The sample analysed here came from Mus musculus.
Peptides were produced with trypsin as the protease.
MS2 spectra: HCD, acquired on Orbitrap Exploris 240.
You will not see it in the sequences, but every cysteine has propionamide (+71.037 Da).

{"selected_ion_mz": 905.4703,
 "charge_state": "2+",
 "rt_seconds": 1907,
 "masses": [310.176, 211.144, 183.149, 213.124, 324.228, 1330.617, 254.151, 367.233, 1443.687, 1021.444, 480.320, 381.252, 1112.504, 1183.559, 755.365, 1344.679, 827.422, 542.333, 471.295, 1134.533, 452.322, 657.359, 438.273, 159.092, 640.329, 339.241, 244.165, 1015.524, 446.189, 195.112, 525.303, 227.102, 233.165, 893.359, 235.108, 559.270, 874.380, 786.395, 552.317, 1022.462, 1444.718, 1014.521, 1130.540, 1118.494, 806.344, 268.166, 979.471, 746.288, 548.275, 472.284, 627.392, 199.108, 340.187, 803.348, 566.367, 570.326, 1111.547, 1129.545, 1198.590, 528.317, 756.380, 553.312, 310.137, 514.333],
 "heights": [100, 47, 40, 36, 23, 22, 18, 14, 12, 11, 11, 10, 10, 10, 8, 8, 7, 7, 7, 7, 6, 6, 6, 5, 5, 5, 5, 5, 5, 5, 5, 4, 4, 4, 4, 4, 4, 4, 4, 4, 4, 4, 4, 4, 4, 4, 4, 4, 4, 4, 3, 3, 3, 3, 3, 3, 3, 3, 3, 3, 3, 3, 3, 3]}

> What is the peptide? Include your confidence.
GVPIIFADELDDSKPPP
Confidence: almost certain
Also possible: none in contention

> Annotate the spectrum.
183.15 internal-PI-CO
195.11 y2-H2O
211.14 internal-PI
213.12 y2
254.15 b3
310.18 y3
324.23 internal-PII
339.24 a4
367.23 b4
438.27 y4
446.19 internal-DDSK
452.32 a5
471.30 internal-PIIF
480.32 b5
525.30 y5
542.33 internal-PIIFA
627.39 b6
640.33 y6
657.36 internal-PIIFAD
755.37 y7
827.42 y15^2
979.47 y9-H2O
1112.50 y10
1183.56 y11
1330.62 y12
1443.69 y13

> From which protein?
Dystroglycan 1 (Dag1, Q62165), residues 793 to 809.

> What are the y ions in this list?
y2, y3, y4, y5, y6, y7, y10, y11, y12, y13 and y15.